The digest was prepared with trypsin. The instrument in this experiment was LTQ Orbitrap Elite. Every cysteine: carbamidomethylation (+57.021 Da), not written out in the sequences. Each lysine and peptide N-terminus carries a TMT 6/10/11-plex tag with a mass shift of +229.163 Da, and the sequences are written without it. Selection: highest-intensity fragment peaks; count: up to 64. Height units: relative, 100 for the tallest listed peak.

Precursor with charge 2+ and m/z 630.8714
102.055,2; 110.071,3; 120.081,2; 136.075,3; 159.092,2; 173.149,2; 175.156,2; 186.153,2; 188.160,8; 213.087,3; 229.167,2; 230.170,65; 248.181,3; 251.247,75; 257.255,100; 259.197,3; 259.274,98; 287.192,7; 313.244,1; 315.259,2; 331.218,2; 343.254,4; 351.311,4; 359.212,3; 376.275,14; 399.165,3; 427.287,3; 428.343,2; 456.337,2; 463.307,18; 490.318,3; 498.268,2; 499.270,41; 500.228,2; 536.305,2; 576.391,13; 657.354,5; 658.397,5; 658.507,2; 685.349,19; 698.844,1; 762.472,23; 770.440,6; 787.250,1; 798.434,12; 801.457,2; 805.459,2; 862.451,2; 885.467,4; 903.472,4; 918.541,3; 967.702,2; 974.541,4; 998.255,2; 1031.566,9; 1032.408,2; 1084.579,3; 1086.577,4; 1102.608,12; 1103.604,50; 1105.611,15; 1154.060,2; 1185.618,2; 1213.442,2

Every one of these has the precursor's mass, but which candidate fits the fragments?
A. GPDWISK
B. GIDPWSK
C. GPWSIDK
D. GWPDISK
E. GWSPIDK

Answer: A

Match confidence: very high, 99%
Fragment assignments:
mz,ion
230.170,whole tag
499.270,b3
762.472,y4
685.349,b4
463.307,y2
376.275,y1
576.391,y3
798.434,b5
287.192,b1
770.440,a5
657.354,a4
974.541,y6
885.467,b6
259.197,a1
399.165,int(PDW)
159.092,imm W